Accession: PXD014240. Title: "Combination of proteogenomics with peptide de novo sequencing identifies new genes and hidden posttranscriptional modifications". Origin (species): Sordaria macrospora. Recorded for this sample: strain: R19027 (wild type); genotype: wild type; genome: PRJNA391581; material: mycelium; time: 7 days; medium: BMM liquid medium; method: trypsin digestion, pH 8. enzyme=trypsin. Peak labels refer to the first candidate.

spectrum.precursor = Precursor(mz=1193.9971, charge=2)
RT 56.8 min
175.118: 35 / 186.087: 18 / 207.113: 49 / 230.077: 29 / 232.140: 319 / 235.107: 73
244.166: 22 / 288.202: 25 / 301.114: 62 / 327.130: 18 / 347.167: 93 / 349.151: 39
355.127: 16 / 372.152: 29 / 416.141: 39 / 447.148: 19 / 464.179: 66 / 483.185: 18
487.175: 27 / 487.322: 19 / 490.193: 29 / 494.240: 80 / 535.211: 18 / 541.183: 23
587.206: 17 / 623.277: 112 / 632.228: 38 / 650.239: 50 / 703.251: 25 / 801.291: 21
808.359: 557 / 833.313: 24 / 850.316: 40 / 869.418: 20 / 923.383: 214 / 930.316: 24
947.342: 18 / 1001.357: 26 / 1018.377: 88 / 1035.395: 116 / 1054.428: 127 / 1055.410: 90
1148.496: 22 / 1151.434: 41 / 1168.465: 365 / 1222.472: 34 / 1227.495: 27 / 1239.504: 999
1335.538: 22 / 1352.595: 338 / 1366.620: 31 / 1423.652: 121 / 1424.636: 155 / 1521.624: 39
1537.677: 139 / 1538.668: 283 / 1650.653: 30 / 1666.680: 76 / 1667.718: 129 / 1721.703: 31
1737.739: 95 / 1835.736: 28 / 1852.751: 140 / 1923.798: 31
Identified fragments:
y1 175.118
y2 232.140
y3 347.167
y4 494.240
y5 623.277
y7 808.359
y8 923.383
y9 1054.428
y10 1168.465
y11 1239.504
y12 1352.595
y13 1423.652
y14 1537.677
y15 1666.680
y16 1737.739
y17 1852.751
y18 1923.798
b2 235.107
b3 349.151
b4 464.179
b5 535.211
b6 650.239
b8 850.316
b10 1035.395
b11 1148.496
y10-NH3 1151.434
y11-NH3 1222.472
y12-NH3 1335.538
y17-NH3 1835.736
b4-NH3 447.148
b6-H2O 632.228
b9-NH3 947.342
b10-NH3 1018.377
a2 207.113
internal-AN 186.087
internal-ND 230.077
internal-AND 301.114
internal-ANDA 372.152
internal-NDAD 416.141
Candidate sequences:
* YANDADAENAIANMDGQEFDGR	near certain, 99%
Modifications: none | Elemental formula: C97H143N29O40S | Monoisotopic mass: 2385.9768 Da | Explained intensity: 80% | Cleavages seen: 19 of 21 | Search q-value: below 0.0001 | Protein: RRM domain-containing protein (SMACR_04282, A0A8S9A220) | Species: Sordaria macrospora | Residues whose order the peaks leave open: Y1-A2, G16-Q17